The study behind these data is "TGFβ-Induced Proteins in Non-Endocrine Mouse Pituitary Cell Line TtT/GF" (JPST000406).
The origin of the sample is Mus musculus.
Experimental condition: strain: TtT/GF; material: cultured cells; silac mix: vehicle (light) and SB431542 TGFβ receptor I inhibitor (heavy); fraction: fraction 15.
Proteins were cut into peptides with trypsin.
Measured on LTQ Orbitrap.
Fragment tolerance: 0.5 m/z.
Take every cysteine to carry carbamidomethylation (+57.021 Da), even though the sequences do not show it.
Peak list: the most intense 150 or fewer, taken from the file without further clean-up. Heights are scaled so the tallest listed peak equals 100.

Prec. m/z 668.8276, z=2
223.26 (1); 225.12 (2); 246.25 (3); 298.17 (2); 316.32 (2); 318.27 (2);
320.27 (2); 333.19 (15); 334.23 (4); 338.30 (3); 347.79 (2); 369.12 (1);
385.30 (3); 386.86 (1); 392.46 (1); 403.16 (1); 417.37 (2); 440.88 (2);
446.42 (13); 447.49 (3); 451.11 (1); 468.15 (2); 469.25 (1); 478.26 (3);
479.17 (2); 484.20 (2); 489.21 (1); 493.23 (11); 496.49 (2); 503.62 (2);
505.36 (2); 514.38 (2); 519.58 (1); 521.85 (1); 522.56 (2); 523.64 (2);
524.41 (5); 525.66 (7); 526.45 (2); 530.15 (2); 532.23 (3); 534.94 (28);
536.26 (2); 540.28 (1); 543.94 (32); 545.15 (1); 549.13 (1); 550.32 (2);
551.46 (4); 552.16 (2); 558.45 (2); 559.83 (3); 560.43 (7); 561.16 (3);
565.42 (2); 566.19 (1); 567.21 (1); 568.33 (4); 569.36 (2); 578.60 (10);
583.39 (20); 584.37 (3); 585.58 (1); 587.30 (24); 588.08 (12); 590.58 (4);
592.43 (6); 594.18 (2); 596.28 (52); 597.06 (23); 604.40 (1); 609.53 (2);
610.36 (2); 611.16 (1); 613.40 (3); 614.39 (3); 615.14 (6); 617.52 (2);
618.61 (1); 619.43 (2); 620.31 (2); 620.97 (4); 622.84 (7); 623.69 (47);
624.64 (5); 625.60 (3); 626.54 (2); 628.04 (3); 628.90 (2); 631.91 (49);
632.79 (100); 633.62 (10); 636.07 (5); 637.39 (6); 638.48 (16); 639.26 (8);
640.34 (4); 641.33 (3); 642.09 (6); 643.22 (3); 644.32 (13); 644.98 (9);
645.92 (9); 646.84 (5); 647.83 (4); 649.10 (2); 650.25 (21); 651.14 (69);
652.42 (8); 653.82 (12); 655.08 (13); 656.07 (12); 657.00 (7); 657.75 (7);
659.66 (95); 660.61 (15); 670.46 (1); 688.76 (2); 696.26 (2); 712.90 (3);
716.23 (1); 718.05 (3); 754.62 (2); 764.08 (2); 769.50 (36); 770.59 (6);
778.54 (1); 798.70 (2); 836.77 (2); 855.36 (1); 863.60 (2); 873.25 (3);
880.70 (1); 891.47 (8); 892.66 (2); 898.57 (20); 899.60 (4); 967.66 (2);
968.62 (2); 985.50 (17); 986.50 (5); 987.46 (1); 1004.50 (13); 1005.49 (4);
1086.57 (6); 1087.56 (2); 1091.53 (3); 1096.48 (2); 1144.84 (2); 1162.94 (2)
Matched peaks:
| m/z | ion |
|---|---|
| 659.66 | precursor-H2O^2+ |
| 769.50 | y7 |
| 543.94 | y10^2+ |
| 534.94 | y10-H2O^2+ |
| 587.30 | y11^2+ |
| 898.57 | y8 |
| 583.39 | y5 |
| 985.50 | y9 |
| 333.19 | y3 |
| 446.42 | y4 |
| 1004.50 | b9 |
| 493.23 | y9^2+ |
| 891.47 | b8 |
| 652.42 | y6-H2O |
| 1086.57 | y10 |
| 770.59 | y7 iso1 |
| 1005.49 | b9 iso1 |
| 899.60 | y8 iso1 |
| 568.33 | b5 |
| 584.37 | y5 iso1 |
| 1091.53 | b10 |
| 246.25 | y2 |
| 447.49 | y4 iso1 |
| 1087.56 | y10 iso1 |
| 892.66 | b8 iso1 |
Putative IDs: {"YSTSEVSHLSAR": "99%"}
Modified residues: none | Molecular formula: C56H89N17O21 | Monoisotopic mass: 1335.6419 Da | Precursor mass error: -0.9 ppm | Cleavages seen: 9 of 11 | Protein: Discoidin, CUB and LCCL domain-containing protein 2 (Dcbld2, Q91ZV3) | Residues: 592-603 | Species: Mus musculus | Neutral mass: 1335.641 Da | Order taken from the database: V6-S7, A11-R12